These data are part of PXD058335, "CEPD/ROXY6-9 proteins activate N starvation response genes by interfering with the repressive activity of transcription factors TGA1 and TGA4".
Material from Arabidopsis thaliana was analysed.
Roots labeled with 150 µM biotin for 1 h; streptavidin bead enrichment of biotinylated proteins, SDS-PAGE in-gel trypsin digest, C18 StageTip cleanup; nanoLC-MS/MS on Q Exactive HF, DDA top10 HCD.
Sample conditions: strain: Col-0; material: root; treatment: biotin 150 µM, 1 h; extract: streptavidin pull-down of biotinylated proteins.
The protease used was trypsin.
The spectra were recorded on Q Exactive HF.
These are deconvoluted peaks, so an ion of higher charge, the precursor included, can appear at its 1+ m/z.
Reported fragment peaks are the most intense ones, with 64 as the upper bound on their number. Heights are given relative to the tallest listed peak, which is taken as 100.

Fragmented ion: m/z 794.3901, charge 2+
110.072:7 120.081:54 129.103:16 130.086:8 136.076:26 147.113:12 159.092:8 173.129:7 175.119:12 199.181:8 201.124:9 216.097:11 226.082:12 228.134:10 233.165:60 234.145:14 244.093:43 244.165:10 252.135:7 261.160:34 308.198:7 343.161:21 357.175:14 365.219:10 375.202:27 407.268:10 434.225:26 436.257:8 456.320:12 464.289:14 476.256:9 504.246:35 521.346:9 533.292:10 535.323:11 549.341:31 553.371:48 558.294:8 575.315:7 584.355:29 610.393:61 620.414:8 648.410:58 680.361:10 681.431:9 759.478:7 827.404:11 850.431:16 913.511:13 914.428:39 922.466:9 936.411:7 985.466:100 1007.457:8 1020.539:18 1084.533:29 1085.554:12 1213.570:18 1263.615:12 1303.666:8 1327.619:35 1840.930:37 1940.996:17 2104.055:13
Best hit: FLNEVASM(+15.99)FVEASK - 0.99
Modified residues: oxidation on M8 | Formula: C71H110N16O23S | Intensity explained: 55% | Backbone bonds with an ion: 11 of 13 | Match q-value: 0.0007
Peak identities:
y1+: 147.113
y2+: 234.145
y4+: 434.225
y5+: 533.292
y6+: 680.361
y7+: 827.404
y8+: 914.428
y9+: 985.466
y10+: 1084.533
y11+: 1213.570
y12+: 1327.619
b2+: 261.160
b3+: 375.202
b4+: 504.246
y1-H2O+: 129.103
y1-NH3+: 130.086
y8-CH4SO+: 850.431
y10-CH4SO+: 1020.539
y12-CH4SO+: 1263.615
a2+: 233.165
int NE-CO: 216.097
int NE-H2O: 226.082
int LN: 228.134
int NE: 244.093
int NEV: 343.161
int LNE: 357.175
immonium F: 120.081